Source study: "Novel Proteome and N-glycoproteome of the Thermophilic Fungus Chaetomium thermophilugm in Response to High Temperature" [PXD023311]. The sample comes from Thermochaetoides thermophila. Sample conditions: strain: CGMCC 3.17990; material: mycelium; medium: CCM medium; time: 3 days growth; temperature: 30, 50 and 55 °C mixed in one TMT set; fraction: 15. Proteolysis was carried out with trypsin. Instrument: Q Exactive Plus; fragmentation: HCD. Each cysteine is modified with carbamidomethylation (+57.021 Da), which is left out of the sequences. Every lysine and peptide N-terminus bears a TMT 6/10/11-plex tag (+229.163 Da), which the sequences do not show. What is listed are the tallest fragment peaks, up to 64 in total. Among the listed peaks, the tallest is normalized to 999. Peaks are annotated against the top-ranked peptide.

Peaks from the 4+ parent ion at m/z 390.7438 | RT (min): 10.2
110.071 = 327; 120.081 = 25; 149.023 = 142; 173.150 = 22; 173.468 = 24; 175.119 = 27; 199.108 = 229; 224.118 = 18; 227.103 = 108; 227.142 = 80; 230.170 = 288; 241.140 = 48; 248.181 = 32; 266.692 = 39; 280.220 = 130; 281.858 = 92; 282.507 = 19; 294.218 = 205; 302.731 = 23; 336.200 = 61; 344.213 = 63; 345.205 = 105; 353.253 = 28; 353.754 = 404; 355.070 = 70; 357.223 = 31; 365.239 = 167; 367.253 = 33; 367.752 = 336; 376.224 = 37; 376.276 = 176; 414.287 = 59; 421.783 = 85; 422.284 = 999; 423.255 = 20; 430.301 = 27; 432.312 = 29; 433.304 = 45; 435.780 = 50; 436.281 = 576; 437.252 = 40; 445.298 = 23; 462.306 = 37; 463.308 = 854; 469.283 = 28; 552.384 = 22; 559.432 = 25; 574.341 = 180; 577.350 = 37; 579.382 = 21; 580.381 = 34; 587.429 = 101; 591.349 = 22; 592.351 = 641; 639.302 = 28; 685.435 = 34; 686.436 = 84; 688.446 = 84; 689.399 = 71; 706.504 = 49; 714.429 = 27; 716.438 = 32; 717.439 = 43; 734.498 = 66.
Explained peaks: y1 at 376.28 | y2 at 463.31 | y3 at 592.35 | y4 at 689.40 | y4(2+) at 345.21 | b1 at 587.43 | b1(2+) at 294.22 | b2 at 734.50 | b2(2+) at 367.75 | b3(2+) at 436.28 | y2-18 at 445.30 | y3-18 at 574.34 | y4-18(2+) at 336.20 | a1 at 559.43 | a2 at 706.50 | int. PE-28 at 199.11 | int. PE at 227.10 | imm(H) at 110.07 | imm(F) at 120.08 | whole tag at 230.17
Leading candidate: KFHPESK (99%)
PTMs: only the fixed ones
Molecular formula: C64[13C]12H121N14[15N]3O17
Mass error: +1.3 ppm
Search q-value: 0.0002
Protein match: S-adenosyl-L-methionine-dependent methyltransferase (CTHT_0037410, G0S7Y2)
Location: 172-178
Taxon: Chaetomium thermophilum
Measured neutral mass: 1558.946 Da
Order taken from the database: none